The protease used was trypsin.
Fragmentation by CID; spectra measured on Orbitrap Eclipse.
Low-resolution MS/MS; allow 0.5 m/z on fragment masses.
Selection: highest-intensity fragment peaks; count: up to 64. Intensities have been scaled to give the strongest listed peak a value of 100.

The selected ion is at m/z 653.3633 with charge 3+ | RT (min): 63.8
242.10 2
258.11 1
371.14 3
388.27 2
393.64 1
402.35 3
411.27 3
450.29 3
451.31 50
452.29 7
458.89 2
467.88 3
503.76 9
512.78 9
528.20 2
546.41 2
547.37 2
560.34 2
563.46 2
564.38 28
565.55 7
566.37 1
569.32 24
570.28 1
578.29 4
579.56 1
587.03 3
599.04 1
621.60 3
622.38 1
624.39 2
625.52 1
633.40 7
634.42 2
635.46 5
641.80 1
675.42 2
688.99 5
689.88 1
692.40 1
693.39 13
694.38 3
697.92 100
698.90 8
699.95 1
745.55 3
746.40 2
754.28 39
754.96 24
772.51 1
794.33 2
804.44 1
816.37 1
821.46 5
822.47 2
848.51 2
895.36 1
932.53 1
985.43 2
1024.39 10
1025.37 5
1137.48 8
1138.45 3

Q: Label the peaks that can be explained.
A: [(451.31, "y1 +K[TMTpro]"), (564.38, "y2 +L"), (693.39, "y3 +E"), (821.46, "y4 +Q"), (411.27, "y4²⁺"), (467.88, "y5²⁺ +L"), (895.36, "b5"), (1024.39, "b6 +E"), (512.78, "b6²⁺"), (1137.48, "b7 +L"), (569.32, "b7²⁺"), (633.40, "b8²⁺ +Q"), (697.92, "b9²⁺ +E"), (754.28, "b10²⁺ +L"), (675.42, "y3-H2O"), (503.76, "b6-H2O²⁺"), (688.99, "b9-H2O²⁺"), (452.29, "y1 isotope"), (565.55, "y2 isotope"), (694.38, "y3 isotope"), (822.47, "y4 isotope"), (1025.37, "b6 isotope"), (1138.45, "b7 isotope")]

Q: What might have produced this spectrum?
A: [TMTpro]-ELSC[Carbamidomethyl]TELQELK[TMTpro]
Reliability: high, 99%

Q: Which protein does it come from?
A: TBC1 domain family member 24 (TBC1D24, Q9ULP9), residues 26 to 36.

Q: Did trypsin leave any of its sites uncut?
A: None present.

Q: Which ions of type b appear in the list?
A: b5, b6, b7, b8, b9 and b10.